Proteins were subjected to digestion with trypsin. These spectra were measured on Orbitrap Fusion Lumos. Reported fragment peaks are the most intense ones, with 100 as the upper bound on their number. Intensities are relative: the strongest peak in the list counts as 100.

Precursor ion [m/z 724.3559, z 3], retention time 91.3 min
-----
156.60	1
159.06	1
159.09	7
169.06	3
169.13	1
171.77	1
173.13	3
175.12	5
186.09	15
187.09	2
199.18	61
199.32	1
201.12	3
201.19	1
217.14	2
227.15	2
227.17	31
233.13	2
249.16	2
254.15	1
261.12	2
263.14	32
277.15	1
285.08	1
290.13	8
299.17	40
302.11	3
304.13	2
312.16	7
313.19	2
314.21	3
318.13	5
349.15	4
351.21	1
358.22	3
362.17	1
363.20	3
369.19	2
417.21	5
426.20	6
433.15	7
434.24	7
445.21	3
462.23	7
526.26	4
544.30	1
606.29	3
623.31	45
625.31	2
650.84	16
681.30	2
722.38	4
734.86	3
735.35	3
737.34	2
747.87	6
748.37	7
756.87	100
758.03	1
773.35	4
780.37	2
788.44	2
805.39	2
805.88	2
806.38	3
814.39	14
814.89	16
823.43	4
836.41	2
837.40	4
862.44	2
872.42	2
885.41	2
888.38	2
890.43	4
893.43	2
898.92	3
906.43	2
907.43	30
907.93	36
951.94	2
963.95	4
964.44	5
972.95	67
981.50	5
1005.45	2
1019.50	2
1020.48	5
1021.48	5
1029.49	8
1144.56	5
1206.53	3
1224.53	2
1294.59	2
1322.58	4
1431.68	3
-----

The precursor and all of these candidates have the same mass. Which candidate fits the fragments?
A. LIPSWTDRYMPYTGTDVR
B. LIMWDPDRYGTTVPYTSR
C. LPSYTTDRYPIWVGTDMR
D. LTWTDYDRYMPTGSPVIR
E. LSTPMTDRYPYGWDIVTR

B, sequence LIMWDPDRYGTTVPYTSR. The matched b and y ions number 5 for A, 18 for B, 4 for C, 3 for D and 4 for E.

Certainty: 99%
Marked peaks: y1 at 175.12; y3 at 363.20; y4 at 526.26; y5 at 623.31; y5++ at 312.16; y6 at 722.38; y7 at 823.43; y9 at 981.50; y10 at 1144.56; y11++ at 650.84; y13++ at 756.87; y14++ at 814.39; y15++ at 907.43; y16++ at 972.95; y17++ at 1029.49; b2 at 227.17; b3 at 358.22; b4 at 544.30; y5-NH3 at 606.29; y13-H2O++ at 747.87; y14-H2O++ at 805.39; y14-NH3++ at 805.88; y15-NH3++ at 898.92; y16-H2O++ at 963.95; y16-NH3++ at 964.44; y17-H2O++ at 1020.48; b12-H2O at 1431.68; b14-NH3++ at 814.89; a2 at 199.18; internal TV-CO at 173.13; internal TV at 201.12; internal PY-CO at 233.13; internal PY at 261.12; internal MW-CO at 290.13; internal WD at 302.11; internal MW at 318.13; internal PYT at 362.17; internal PDR at 369.19; internal MWD at 433.15; imm. W at 159.09; y13-H2O++ isotope at 748.37; y14-NH3++ isotope at 806.38; y15++ isotope at 907.93